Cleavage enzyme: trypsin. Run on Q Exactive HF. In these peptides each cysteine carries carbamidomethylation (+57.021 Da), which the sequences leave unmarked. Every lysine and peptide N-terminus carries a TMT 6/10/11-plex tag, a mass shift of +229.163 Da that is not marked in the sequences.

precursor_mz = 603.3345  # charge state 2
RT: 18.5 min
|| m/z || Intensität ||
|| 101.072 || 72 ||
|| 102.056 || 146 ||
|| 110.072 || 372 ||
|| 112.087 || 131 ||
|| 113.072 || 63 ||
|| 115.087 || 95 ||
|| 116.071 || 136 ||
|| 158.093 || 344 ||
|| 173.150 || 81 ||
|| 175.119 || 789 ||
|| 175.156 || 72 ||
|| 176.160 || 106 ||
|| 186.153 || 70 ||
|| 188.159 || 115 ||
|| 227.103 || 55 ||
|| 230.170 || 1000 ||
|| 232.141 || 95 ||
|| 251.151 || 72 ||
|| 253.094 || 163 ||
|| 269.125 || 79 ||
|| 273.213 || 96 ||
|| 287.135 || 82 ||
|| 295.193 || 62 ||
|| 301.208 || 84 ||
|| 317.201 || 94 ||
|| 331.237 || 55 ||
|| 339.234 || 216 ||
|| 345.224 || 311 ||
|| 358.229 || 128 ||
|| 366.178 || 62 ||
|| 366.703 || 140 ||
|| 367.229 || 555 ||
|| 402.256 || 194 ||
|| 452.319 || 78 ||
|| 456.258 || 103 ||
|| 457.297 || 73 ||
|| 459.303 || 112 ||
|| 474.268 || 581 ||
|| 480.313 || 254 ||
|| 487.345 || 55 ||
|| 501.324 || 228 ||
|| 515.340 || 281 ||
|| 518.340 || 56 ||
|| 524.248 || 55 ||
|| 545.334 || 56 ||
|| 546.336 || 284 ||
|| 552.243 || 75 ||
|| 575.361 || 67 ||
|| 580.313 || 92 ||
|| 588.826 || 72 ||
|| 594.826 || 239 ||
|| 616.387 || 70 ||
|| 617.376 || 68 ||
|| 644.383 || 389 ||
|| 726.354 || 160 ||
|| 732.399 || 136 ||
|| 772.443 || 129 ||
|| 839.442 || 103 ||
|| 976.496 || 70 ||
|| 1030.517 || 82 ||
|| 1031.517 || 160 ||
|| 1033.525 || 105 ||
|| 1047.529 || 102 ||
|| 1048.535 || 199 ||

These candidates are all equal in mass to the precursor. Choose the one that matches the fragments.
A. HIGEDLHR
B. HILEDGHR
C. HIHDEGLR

The peptide is HIHDEGLR (C).

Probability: 0.99
Peak labels:
mz,ion
102.056,immonium E
110.072,immonium H
112.087,immonium R-NH3
158.093,y1-NH3
175.119,y1
230.170,tag ion
251.151,internal IH
253.094,internal HD
339.234,a1
345.224,y3
366.178,internal IHD
366.703,b4²⁺
367.229,b1
452.319,a2
456.258,y4-H2O
474.268,y4
480.313,b2
617.376,b3
726.354,y6
732.399,b4
839.442,y7